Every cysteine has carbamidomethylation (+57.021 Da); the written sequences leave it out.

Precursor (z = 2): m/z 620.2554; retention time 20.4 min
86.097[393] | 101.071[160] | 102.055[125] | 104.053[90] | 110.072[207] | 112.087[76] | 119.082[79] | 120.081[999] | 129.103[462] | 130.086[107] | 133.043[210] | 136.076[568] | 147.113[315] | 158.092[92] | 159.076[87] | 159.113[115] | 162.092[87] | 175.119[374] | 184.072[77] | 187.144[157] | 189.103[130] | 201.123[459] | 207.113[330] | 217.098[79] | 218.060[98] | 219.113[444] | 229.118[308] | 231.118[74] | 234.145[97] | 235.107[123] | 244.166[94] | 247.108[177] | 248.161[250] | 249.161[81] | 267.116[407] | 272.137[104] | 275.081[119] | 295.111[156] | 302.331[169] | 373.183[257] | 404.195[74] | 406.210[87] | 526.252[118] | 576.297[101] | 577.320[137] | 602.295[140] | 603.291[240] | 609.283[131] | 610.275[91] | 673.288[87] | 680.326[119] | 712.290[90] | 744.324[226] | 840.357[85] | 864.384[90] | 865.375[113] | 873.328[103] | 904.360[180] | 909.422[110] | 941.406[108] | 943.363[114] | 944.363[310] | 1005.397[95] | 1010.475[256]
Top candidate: FSTCAM(+15.99)YDTK
Posterior probability: 0.99
Formula: C52H78N12O19S2 | Calculated monoisotopic mass: 1238.4948 Da | Error: +1.2 ppm | Explained intensity: 38% | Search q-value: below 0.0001 | Organism: Giardia duodenalis | Measured neutral mass: 1238.496 Da | Order not fixed by the main ion series: F1-S2, Y7-D8
Peaks accounted for: {"imm. F": 120.081, "imm. Y": 136.076, "y1-H2O": 129.103, "a2": 207.113, "y1": 147.113, "y2": 248.161, "y6": 744.324, "imm. C(cam)": 133.043, "y7": 904.360, "b2": 235.107, "y6-CH4SO": 680.326, "y4": 526.252, "y8-CH4SO": 941.406, "y1-NH3": 130.086, "y8": 1005.397, "imm. M": 104.053, "y5": 673.288, "y7-CH4SO": 840.357, "b2-H2O": 217.098}

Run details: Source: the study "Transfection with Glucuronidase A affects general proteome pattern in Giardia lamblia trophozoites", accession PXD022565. Organism of origin: Giardia duodenalis assemblage B. Sample conditions: strain: WBC6; material: trophozoites; genotype: wild type (untransfected); medium: modified TYI-S-33. Digestion: trypsin. The fragmentation method was HCD, and the measurements were made on Q Exactive HF.